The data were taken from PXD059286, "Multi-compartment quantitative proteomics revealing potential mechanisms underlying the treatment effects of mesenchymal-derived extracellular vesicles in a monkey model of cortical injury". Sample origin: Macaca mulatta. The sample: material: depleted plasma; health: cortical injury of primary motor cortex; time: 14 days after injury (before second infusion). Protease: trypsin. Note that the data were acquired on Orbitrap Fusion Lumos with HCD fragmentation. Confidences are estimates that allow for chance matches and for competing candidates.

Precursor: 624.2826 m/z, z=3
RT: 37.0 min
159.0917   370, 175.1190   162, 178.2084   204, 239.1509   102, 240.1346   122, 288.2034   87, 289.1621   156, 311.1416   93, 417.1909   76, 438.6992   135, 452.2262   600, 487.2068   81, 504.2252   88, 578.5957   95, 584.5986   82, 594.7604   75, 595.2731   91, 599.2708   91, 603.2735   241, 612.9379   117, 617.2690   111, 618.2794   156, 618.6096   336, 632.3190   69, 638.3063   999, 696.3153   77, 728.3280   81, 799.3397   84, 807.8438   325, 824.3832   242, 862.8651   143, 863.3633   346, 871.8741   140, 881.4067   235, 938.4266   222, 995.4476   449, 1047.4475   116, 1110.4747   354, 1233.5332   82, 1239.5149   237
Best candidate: KQC[Carbamidomethyl]SKEDGGGWWYNR 99%
Mods: carbamidomethylation on C3
Precursor mass error: +2.3 ppm
Bonds covered: 14 of 14
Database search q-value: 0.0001
Observed mass: 1869.826 Da
Peaks accounted for: 175.12 y(1); 289.16 y(2); 452.23 y(3); 638.31 y(4); 824.38 y(5); 881.41 y(6); 938.43 y(7); 995.45 y(8); 1110.47 y(9); 1239.51 y(10); 807.84 y(13)++; 871.87 y(14)++; 417.19 b(3); 504.23 b(4); 632.32 b(5); 438.70 b(7)++; 1047.45 b(10); 1233.53 b(11); 617.27 b(11)++; 311.14 y(4)-NH3++; 862.87 y(14)-H2O++; 863.36 y(14)-NH3++; 239.15 b(2)-H2O; 240.13 b(2)-NH3; 487.21 b(9)-NH3++; 618.28 parent-H2O+++; 618.61 parent-NH3+++; 159.09 immonium W